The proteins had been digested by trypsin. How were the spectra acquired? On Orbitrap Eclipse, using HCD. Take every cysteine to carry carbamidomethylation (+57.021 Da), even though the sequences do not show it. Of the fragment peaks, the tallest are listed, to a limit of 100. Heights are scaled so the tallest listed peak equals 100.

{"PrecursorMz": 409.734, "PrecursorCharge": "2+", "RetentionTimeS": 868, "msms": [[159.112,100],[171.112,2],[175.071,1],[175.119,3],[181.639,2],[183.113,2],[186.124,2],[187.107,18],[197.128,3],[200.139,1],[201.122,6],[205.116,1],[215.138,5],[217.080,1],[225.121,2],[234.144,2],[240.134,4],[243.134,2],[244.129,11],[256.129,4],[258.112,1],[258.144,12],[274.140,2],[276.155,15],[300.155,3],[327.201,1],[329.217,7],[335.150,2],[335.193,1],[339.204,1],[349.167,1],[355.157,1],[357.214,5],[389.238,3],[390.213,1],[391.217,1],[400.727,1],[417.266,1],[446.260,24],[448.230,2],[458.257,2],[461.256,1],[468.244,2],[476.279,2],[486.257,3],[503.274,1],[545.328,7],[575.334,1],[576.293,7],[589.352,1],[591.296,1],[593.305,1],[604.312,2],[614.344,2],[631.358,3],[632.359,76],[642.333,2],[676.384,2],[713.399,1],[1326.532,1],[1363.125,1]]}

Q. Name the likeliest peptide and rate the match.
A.
1. SVSVGIEK (99%)

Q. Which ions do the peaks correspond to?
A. y2 (276.16), y3 (389.24), y4 (446.26), y5 (545.33), y6 (632.36), b2 (187.11), b3 (274.14), y2-H2O (258.14), y6-H2O (614.34), y7-H2O++ (357.21), b3-H2O (256.13), a2 (159.11), p-H2O++ (400.73), int GI (171.11), int IE-CO (215.14), int IE-H2O (225.12), int IE (243.13), int SVG (244.13), int GIE (300.16)

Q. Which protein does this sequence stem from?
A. Homoserine dehydrogenase (HOM6, P31116), residues 297 to 304.

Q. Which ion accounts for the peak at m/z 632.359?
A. m/z 632.359 represents y6, namely the last 6 residues (SVGIEK), charge 1+.

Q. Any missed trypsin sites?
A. No site was missed.